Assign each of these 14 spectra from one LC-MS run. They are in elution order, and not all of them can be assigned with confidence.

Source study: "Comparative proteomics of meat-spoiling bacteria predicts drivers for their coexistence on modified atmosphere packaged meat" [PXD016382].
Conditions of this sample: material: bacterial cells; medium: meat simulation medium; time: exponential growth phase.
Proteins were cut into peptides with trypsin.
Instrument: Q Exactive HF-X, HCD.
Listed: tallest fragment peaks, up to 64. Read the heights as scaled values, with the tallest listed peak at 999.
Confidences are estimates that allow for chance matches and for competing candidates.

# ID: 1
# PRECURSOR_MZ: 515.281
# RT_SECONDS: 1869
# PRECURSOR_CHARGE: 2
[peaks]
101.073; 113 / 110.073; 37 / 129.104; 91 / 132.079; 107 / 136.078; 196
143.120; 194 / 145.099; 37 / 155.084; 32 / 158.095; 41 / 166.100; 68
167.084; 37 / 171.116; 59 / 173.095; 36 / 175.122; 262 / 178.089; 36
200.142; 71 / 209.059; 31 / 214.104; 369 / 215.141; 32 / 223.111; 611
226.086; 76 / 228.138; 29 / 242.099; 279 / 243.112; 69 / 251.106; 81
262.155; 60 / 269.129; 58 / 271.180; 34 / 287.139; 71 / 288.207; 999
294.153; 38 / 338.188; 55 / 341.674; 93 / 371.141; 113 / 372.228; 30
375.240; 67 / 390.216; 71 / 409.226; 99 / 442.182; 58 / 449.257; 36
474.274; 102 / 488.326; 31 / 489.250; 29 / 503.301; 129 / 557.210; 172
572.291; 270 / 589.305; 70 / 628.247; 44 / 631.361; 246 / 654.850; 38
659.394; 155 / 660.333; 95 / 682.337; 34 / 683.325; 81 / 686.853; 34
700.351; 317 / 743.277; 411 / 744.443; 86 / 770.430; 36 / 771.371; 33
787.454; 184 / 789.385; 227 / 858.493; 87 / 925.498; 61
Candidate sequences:
1. NQQGNILSR	fairly high, 90%
Explained intensity: 14%
Backbone bonds with an ion: 6 of 8
Assignments: 175.122 y(1) | 787.454 y(7) | 659.394 y(6) | 101.073 imm Q | 226.086 b(2)-17 | 243.112 b(2) | 375.240 y(3) | 262.155 y(2) | 158.095 y(1)-17 | 770.430 y(7)-17 | 449.257 y(8)-18^2 | 488.326 y(4)

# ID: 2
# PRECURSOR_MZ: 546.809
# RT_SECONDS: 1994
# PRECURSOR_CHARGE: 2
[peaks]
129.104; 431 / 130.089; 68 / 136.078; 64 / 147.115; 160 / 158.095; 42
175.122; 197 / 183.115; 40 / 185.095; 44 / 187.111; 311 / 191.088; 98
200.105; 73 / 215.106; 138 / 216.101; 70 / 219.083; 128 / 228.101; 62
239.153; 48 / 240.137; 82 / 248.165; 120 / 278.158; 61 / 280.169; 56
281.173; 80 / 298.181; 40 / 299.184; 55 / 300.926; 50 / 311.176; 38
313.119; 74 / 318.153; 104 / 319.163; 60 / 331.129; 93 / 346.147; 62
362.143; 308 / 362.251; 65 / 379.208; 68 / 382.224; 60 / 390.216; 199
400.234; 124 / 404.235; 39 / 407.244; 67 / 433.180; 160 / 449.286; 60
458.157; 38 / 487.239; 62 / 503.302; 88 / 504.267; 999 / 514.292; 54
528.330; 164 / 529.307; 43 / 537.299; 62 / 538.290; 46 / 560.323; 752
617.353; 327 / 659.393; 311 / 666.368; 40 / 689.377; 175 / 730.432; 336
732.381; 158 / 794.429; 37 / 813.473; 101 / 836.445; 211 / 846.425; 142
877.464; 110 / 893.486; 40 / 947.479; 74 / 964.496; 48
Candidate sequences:
1. KQFPNVTMK	fairly high, 90%
Explained intensity: 18%
Backbone bonds with an ion: 6 of 8
Assignments: 129.104 y(1)-18 | 836.445 y(7) | 689.377 y(6) | 147.115 y(1) | 240.137 b(2)-17 | 947.479 y(8)-17 | 130.089 y(1)-17 | 379.208 y(3) | 278.158 y(2) | 239.153 b(2)-18 | 964.496 y(8) | 538.290 parent-17^2 | 404.235 b(3)
Looks chimeric with: DVM[Oxidation]AVGISQR, 2+, precursor 546.29. Ions: 175.122 y(1) | 215.106 b(2) | 362.143 b(3) | 390.216 y(3) | 433.180 b(4) | 503.302 y(4) | 560.323 y(5) | 659.393 y(6) | 730.432 y(7) | 877.464 y(8)

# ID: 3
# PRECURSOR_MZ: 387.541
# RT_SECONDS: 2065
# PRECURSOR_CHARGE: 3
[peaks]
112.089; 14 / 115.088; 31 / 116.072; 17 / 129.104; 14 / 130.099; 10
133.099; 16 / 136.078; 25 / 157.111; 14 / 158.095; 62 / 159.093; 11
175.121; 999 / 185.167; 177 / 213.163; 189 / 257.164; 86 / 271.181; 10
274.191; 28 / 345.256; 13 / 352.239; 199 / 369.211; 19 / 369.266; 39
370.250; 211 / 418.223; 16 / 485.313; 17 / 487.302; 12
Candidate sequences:
1. AAVWEDVKDK	low, 60%
Assignments: 115.088 a(2) | 159.093 imm W

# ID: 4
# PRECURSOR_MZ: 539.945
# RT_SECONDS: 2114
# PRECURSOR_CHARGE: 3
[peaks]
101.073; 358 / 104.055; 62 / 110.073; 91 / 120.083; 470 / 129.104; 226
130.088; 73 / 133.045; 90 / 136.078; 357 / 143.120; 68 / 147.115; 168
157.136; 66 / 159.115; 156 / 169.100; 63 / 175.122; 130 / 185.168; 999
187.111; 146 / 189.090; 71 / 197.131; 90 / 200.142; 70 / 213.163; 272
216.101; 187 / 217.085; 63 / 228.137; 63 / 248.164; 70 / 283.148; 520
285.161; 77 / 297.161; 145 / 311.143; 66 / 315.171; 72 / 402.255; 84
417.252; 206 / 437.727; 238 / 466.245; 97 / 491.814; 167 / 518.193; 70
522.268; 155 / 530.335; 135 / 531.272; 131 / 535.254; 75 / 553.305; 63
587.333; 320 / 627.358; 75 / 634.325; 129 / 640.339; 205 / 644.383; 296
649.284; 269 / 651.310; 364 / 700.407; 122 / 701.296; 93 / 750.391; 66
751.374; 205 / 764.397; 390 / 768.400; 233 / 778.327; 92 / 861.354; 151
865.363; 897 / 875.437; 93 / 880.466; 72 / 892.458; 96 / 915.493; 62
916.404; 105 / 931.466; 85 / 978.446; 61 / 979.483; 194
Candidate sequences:
1. KAEQEDC[Carbamidomethyl]INIGNVK	fairly high, 90%
Explained intensity: 16%
Backbone bonds with an ion: 6 of 13
Assignments: 101.073 imm Q | 644.383 y(6) | 129.104 y(1)-18 | 417.252 y(4) | 147.115 y(1) | 861.354 b(7) | 530.335 y(5) | 133.045 imm C(cam) | 627.358 y(6)-17 | 130.088 y(1)-17 | 200.142 b(2)
Looks chimeric with: VSQIEDM[Oxidation]LK, 2+, precursor 539.78. Ions: 187.111 b(2) | 315.171 b(3) | 522.268 y(4) | 651.310 y(5) | 764.397 y(6) | 892.458 y(7)

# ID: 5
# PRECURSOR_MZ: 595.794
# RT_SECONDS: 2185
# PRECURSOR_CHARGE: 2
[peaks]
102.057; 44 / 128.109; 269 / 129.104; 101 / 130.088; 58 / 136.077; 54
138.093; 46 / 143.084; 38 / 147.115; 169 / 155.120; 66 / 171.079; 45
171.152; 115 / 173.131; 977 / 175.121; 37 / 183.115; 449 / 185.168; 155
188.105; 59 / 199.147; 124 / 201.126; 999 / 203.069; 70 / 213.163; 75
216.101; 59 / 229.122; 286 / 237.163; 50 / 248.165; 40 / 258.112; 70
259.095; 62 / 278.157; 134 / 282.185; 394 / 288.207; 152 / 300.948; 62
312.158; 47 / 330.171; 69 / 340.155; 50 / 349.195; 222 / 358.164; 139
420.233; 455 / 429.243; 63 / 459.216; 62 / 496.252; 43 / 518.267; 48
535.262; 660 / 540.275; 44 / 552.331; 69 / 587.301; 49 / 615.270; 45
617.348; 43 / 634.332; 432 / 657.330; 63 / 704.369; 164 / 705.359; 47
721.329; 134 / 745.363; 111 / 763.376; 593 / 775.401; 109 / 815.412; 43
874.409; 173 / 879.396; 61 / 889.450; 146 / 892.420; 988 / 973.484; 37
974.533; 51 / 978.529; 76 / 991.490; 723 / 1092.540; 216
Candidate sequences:
1. SDVNASVDDLR	fairly high, 90%
Explained intensity: 6%
Backbone bonds with an ion: 7 of 10
Assignments: 704.369 y(6) | 288.207 y(2) | 889.450 y(8) | 775.401 y(7) | 203.069 b(2) | 518.267 y(4) | 175.121 y(1)

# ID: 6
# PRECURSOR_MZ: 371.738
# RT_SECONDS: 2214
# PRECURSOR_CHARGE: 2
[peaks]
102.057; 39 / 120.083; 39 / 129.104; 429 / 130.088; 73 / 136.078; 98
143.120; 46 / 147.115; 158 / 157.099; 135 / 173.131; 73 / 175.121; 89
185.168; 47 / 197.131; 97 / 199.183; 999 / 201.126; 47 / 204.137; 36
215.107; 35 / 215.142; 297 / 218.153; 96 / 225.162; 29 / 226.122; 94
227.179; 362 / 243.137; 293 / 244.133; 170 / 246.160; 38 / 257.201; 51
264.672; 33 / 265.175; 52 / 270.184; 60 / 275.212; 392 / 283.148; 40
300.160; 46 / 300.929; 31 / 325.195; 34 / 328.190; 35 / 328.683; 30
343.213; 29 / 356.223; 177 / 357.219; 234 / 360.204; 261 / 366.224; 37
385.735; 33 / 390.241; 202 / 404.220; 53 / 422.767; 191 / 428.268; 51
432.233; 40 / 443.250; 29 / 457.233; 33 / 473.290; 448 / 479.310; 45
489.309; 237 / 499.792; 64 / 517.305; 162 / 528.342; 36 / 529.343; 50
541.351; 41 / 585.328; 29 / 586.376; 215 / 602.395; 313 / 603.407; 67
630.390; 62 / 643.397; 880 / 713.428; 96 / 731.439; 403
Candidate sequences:
1. VGLLNAR	high, 99%
Explained intensity: 28%
Backbone bonds with an ion: 6 of 6
Assignments: 643.397 y(6) | 473.290 y(4) | 129.104 a(2) | 360.204 y(3) | 586.376 y(5) | 157.099 b(2) | 175.121 y(1) | 270.184 b(3) | 246.160 y(2)

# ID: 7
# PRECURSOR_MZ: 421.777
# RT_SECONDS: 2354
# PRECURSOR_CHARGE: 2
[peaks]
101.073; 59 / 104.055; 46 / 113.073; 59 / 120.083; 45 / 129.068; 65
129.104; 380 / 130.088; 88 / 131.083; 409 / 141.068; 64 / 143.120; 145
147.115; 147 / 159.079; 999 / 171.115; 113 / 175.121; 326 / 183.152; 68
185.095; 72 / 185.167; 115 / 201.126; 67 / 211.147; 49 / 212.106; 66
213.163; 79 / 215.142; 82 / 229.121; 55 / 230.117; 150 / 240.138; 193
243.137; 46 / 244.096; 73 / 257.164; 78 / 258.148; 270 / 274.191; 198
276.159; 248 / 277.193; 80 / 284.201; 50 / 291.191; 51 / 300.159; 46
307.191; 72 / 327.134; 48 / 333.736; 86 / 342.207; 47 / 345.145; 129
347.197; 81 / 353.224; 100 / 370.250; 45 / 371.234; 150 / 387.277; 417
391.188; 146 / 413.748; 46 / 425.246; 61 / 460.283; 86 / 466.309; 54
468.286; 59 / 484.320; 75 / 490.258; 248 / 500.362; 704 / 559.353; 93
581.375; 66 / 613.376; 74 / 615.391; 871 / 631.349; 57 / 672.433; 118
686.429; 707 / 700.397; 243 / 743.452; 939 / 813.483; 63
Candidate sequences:
1. VAIVIAEK	high, 99%
Explained intensity: 17%
Backbone bonds with an ion: 6 of 7
Assignments: 129.104 y(1)-18 | 258.148 y(2)-18 | 276.159 y(2) | 147.115 y(1) | 143.120 a(2) | 672.433 y(6) | 171.115 b(2) | 559.353 y(5) | 130.088 y(1)-17 | 460.283 y(4) | 347.197 y(3) | 284.201 b(3)
Looks chimeric with: TGADLLVR, 2+, precursor 422.75. Ions: 159.079 b(2) | 175.121 y(1) | 230.117 b(3) | 274.191 y(2) | 345.145 b(4) | 387.277 y(3) | 500.362 y(4) | 615.391 y(5) | 686.429 y(6) | 743.452 y(7)

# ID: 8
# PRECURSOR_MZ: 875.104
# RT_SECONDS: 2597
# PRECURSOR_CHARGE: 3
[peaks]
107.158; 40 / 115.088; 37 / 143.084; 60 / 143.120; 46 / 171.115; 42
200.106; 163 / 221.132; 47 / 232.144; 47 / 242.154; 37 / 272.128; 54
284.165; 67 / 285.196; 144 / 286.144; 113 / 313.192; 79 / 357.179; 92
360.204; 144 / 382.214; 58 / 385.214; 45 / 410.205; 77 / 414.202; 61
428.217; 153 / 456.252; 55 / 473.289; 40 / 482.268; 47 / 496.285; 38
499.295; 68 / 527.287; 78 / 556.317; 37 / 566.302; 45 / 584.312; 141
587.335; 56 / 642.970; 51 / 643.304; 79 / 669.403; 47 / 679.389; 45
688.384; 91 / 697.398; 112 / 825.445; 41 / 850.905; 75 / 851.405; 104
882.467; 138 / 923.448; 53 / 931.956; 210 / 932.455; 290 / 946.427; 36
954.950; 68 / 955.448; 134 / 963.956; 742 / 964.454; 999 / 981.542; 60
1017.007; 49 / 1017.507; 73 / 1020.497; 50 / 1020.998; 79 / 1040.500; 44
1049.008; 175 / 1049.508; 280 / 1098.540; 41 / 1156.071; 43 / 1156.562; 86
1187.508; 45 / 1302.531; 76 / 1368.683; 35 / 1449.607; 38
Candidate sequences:
1. AAGLDVGLPEGQM[Oxidation]GNSEVGHTNIGAGR	high, 99%
Explained intensity: 86%
Backbone bonds with an ion: 17 of 26
Assignments: 964.454 y(19)^2 M+1 | 963.956 y(19)^2 | 932.455 y(19)-64^2 M+1 | 1049.508 y(21)^2 M+1 | 931.956 y(19)-64^2 | 1049.008 y(21)^2 | 200.106 b(3) | 428.217 b(5) | 360.204 y(4) | 285.196 a(4) | 584.312 b(7) | 882.467 y(9) | 955.448 y(19)-17^2 | 286.144 int(GLD) | 697.398 b(8) | 851.405 y(17)^2 M+1 | 688.384 y(7) | 313.192 b(4) | 1020.998 y(20)^2 M+1 | 527.287 b(6) | 410.205 b(5)-18 | 850.905 y(17)^2 | 1017.507 y(21)-64^2 M+1 | 954.950 y(19)-18^2 | 499.295 a(6) | 981.542 y(10) | 143.084 b(2) | 587.335 y(6) | 272.128 int(DVG) | 1020.497 y(20)^2 | 1017.007 y(21)-64^2 | 669.403 a(8) | 232.144 y(2) | 482.268 y(10)-18^2 | 143.120 int(GL-28) | 679.389 b(8)-18 | 385.214 int(GLDV) | 566.302 b(7)-18 | 1040.500 y(21)-17^2 | 171.115 int(GL) | 1098.540 y(22)^2 | 825.445 y(8) | 473.289 y(5) | 115.088 a(2) | 556.317 a(7) | 242.154 int(AGL) | 1368.683 y(14)

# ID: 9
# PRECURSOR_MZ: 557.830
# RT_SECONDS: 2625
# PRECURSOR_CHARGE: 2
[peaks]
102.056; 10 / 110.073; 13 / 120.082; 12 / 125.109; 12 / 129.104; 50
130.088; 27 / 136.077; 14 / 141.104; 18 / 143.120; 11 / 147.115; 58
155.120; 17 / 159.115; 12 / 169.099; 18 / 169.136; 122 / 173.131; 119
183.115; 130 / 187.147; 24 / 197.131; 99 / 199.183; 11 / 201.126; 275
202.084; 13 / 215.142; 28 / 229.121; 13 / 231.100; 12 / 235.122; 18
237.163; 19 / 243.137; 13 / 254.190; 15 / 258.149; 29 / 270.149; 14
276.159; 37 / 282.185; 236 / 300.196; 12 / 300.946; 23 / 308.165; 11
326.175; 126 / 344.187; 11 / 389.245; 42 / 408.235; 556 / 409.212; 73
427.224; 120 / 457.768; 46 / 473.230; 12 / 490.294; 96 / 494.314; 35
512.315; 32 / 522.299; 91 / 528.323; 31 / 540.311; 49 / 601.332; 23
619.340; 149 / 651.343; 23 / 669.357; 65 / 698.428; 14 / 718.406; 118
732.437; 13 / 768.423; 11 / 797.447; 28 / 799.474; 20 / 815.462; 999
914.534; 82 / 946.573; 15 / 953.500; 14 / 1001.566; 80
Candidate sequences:
1. LSVPVETIEK	high, 99%
Explained intensity: 86%
Backbone bonds with an ion: 9 of 9
Assignments: 815.462 y(7) | 408.235 y(7)^2 | 201.126 b(2) | 282.185 b(3)-18 | 619.340 y(5) | 183.115 b(2)-18 | 326.175 int(PVE) | 169.136 int(VP-28) | 427.224 int(PVET) | 173.131 a(2) | 718.406 y(6) | 197.131 int(VP) | 490.294 y(4) | 914.534 y(8) | 1001.566 y(9) | 669.357 int(PVETIE) | 147.115 y(1) | 129.104 y(1)-18 | 540.311 int(PVETI) | 457.768 y(8)^2 | 389.245 y(3) | 276.159 y(2) | 258.149 y(2)-18 | 215.142 int(TI) | 797.447 y(7)-18 | 130.088 y(1)-17 | 187.147 int(TI-28) | 601.332 y(5)-18 | 229.121 int(VE) | 243.137 int(IE) | 231.100 int(ET) | 473.230 int(ETIE) | 300.196 b(3) | 344.187 int(ETI) | 308.165 int(PVE-18) | 102.056 imm E

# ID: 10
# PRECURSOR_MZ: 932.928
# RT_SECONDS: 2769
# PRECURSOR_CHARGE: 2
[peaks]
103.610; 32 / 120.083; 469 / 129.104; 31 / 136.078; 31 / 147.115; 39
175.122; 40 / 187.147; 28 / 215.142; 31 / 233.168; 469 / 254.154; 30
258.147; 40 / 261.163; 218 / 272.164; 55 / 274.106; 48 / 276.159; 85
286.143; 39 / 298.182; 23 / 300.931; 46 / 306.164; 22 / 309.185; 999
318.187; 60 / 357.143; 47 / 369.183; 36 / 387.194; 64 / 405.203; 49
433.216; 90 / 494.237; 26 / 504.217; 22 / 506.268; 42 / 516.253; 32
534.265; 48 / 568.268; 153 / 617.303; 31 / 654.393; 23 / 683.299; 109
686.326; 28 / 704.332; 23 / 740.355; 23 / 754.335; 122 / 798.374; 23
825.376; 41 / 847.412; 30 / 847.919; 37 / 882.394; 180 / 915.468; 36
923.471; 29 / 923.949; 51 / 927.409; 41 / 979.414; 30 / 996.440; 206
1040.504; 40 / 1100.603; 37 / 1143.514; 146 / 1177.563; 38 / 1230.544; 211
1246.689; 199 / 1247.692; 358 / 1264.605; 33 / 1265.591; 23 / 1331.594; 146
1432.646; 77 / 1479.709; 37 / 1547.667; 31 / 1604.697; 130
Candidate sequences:
1. FLGDTTSFNGAADYEEK	high, 99%
Explained intensity: 57%
Backbone bonds with an ion: 15 of 16
Assignments: 120.083 imm F | 233.168 a(2) | 261.163 b(2) | 1230.544 y(11) | 996.440 y(9) | 882.394 y(8) | 568.268 y(4) | 1331.594 y(12) | 1143.514 y(10) | 1604.697 y(15) | 754.335 y(6) | 683.299 y(5) | 433.216 b(4) | 276.159 y(2) | 1432.646 y(13) | 387.194 y(3)-18 | 318.187 b(3) | 405.203 y(3) | 274.106 int(GDT) | 534.265 b(5) | 825.376 y(7) | 258.147 y(2)-18 | 147.115 y(1) | 286.143 int(LGD) | 516.253 b(5)-18 | 617.303 b(6)-18 | 1547.667 y(14) | 129.104 y(1)-18 | 136.078 imm Y | 979.414 y(9)-17 | 704.332 b(7)-18
Looks chimeric with: GITINTSHIEYETETR, 2+, precursor 932.47. Ions: 175.122 y(1) | 272.164 b(3) | 506.268 y(4) | 798.374 y(6) | 1040.504 y(8) | 1177.563 y(9) | 1264.605 y(10)

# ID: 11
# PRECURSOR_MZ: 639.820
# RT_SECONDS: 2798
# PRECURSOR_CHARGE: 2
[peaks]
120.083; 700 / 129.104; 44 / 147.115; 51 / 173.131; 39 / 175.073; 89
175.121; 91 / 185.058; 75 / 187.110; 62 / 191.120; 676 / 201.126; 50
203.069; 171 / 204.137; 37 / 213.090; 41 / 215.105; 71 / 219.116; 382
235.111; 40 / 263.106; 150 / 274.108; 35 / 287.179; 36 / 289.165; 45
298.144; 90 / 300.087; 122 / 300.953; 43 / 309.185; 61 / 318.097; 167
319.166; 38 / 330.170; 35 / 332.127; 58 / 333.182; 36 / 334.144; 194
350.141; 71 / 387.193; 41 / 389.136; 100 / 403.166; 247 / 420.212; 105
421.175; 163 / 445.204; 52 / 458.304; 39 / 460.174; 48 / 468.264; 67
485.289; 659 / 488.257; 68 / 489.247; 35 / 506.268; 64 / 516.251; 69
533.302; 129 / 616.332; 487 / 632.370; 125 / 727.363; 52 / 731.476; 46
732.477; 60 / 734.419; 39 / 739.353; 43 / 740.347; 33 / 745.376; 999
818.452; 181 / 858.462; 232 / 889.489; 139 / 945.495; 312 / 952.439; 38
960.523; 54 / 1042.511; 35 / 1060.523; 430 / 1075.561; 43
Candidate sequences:
1. AFDSIEMPVNR	high, 99%
Explained intensity: 73%
Backbone bonds with an ion: 8 of 10
Assignments: 745.376 y(6) | 120.083 imm F | 191.120 a(2) | 485.289 y(4) | 616.332 y(5) | 1060.523 y(9) | 219.116 b(2) | 945.495 y(8) | 403.166 b(4)-18 | 858.462 y(7) | 334.144 b(3) | 203.069 int(DS) | 421.175 b(4) | 263.106 int(FD) | 175.121 y(1) | 175.073 int(DS-28) | 185.058 int(DS-18) | 350.141 int(FDS) | 516.251 b(5)-18 | 468.264 y(4)-17 | 332.127 int(FDS-18) | 727.363 y(6)-18 | 201.126 int(SI) | 289.165 y(2) | 235.111 int(FD-28) | 173.131 int(SI-28) | 330.170 int(SIE) | 1042.511 y(9)-18

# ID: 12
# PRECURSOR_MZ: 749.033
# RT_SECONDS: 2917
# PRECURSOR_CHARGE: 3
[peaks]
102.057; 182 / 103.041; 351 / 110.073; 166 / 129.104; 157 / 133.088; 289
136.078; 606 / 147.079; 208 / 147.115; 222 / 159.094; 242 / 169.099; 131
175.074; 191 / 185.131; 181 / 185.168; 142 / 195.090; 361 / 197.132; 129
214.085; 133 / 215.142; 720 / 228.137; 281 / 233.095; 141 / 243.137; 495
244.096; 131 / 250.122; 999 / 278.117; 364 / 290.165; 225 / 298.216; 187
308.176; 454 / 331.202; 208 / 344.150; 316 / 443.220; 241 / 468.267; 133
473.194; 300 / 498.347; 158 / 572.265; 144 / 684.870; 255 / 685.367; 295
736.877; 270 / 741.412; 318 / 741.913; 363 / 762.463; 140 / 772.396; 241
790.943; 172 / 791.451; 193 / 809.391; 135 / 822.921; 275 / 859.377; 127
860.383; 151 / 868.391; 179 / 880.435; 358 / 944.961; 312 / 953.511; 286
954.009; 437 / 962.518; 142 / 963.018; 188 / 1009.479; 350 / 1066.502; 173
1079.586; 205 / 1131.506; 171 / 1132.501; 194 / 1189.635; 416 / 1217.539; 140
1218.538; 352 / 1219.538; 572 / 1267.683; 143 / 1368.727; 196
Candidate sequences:
1. INEEDTAFESFYVRPTNGR	fairly high, 90%
Explained intensity: 18%
Backbone bonds with an ion: 7 of 18
Assignments: 136.078 imm Y | 880.435 y(15)^2 | 1009.479 y(17)^2 | 944.961 y(16)^2 | 228.137 b(2) | 822.921 y(14)^2 | 736.877 y(12)^2 | 772.396 y(13)^2 | 102.057 imm E | 1066.502 y(18)^2

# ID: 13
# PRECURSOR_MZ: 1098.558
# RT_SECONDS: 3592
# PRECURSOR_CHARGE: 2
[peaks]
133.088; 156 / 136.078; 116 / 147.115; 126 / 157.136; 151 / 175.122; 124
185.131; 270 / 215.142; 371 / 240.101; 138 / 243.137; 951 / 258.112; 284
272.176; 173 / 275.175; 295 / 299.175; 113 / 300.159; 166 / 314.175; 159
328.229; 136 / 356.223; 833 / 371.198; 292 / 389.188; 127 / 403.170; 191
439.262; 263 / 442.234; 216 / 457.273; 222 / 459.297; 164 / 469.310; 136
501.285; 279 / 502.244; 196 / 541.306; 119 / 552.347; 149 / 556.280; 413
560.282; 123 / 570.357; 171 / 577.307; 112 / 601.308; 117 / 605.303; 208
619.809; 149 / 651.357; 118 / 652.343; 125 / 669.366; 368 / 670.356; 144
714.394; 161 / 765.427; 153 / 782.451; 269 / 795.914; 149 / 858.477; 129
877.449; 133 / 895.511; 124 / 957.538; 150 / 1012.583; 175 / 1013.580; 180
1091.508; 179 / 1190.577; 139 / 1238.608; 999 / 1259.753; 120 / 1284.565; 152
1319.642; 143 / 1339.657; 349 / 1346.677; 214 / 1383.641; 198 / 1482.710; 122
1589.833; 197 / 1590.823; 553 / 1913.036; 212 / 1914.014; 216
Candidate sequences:
1. MVDGVVLVVDAYEGTM[Oxidation]PQTR	fairly high, 90%
Explained intensity: 13%
Backbone bonds with an ion: 8 of 19
Assignments: 501.285 y(4) | 1383.641 y(12) | 502.244 b(5) | 403.170 b(4) | 714.394 b(7) | 1284.565 y(11) | 1319.642 y(12)-64 | 175.122 y(1) | 1482.710 y(13) | 601.308 b(6) | 136.078 imm Y
Looks chimeric with: ALEQYPFEQMVENGVAIGAK, 2+, precursor 1097.57. Ions: 147.115 y(1) | 185.131 b(2) | 275.175 y(3) | 314.175 b(3) | 442.234 b(4) | 459.297 y(5) | 605.303 b(5) | 858.477 y(9)

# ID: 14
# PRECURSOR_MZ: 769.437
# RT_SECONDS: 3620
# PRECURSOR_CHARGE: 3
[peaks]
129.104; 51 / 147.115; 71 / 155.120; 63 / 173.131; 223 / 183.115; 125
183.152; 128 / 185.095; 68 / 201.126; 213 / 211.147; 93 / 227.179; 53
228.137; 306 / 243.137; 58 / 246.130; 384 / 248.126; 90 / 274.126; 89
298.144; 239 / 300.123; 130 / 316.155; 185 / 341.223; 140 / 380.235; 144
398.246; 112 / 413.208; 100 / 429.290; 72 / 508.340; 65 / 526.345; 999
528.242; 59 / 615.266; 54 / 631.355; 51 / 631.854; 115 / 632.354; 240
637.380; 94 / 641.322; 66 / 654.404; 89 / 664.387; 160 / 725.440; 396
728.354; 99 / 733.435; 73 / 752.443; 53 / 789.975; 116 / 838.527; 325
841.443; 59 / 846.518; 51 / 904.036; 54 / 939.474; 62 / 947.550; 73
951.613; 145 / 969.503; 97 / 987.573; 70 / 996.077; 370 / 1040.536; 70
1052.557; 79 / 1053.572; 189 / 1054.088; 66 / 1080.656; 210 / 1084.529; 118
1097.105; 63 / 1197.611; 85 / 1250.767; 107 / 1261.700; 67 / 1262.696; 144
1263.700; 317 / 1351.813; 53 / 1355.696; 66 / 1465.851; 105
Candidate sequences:
1. LSDPSDLLNTGIEIIAQPPGKK	high, 99%
Explained intensity: 62%
Backbone bonds with an ion: 18 of 21
Assignments: 526.345 y(5) | 725.440 y(7) | 996.077 y(19)^2 | 838.527 y(8) | 298.144 b(3)-18 | 173.131 a(2) | 201.126 b(2) | 1080.656 y(10) | 316.155 b(3) | 664.387 y(19)^3 | 951.613 y(9) | 380.235 int(PPGK) | 300.123 int(SDP) | 183.115 b(2)-18 | 789.975 y(15)^2 | 1250.767 y(12) | 1465.851 y(14) | 413.208 b(4) | 728.354 b(7) | 637.380 y(6)-17 | 654.404 y(6) | 733.435 y(14)^2 | 947.550 y(18)^2 | 429.290 y(4) | 147.115 y(1) | 987.573 y(19)-17^2 | 185.095 int(PS) | 1355.696 b(13) | 1097.105 y(21)^2 | 841.443 b(8) | 243.137 int(IE) | 904.036 y(17)^2 | 615.266 b(6) | 1351.813 y(13) | 227.179 int(LL) | 846.518 y(16)^2 | 129.104 y(1)-18
Looks chimeric with: LNILDGPFYVQMK, 2+, precursor 769.42. Ions: 228.137 b(2) | 341.223 b(3) | 969.503 y(8) | 1084.529 y(9) | 1197.611 y(10)